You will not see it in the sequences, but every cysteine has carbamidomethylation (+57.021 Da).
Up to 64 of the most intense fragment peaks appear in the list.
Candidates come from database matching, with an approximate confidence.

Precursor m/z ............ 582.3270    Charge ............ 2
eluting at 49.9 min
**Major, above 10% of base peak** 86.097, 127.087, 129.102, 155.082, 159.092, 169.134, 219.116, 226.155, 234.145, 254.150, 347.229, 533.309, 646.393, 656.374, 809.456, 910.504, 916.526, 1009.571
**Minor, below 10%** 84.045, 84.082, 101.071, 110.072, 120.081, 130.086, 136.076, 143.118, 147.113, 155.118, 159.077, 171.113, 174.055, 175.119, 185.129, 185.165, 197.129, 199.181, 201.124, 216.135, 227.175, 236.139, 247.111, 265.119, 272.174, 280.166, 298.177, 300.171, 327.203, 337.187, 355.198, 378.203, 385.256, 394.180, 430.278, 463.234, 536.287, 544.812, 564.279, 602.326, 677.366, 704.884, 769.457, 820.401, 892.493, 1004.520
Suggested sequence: GPVTYLWLSK (99%)
Monoisotopic mass: 1162.6386 Da | Mass error: +0.7 ppm | Matched intensity: 77% | Precursor neutral mass: 1162.639 Da | Cleavage: one end was not made by the enzyme
Peak annotations: 84.082: immonium K-NH3, 86.097: immonium L/I, 127.087: a2, 129.102: y1-H2O, 130.086: y1-NH3, 136.076: immonium Y, 147.113: y1, 155.082: b2, 159.092: immonium W, 169.134: internal PV-CO, 197.129: internal PV, 201.124: internal VT, 216.135: y2-H2O, 226.155: a3, 234.145: y2, 236.139: b3-H2O, 254.150: b3, 265.119: internal TY, 272.174: internal LW-CO, 280.166: internal PVT-H2O, 298.177: internal PVT, 300.171: internal LW, 327.203: a4, 337.187: b4-H2O, 347.229: y3, 355.198: b4, 378.203: internal TYL, 463.234: internal YLW, 533.309: y4, 544.812: y9-H2O 2+, 564.279: internal TYLW, 646.393: y5, 809.456: y6, 892.493: y7-H2O, 910.504: y7, 1009.571: y8

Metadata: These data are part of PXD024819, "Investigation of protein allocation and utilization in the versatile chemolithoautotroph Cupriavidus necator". The specimen is from Cupriavidus necator H16. Sample conditions: strain: H16 (DSM 428); genome: GCA_000009285.2; material: whole cells; setting: chemostat steady state; medium: minimal medium, ammonium limitation (fructose carbon source); dilution rate: 0.25 per hour. The protein sample was treated with trypsin for digestion. Acquired on Q Exactive HF with HCD.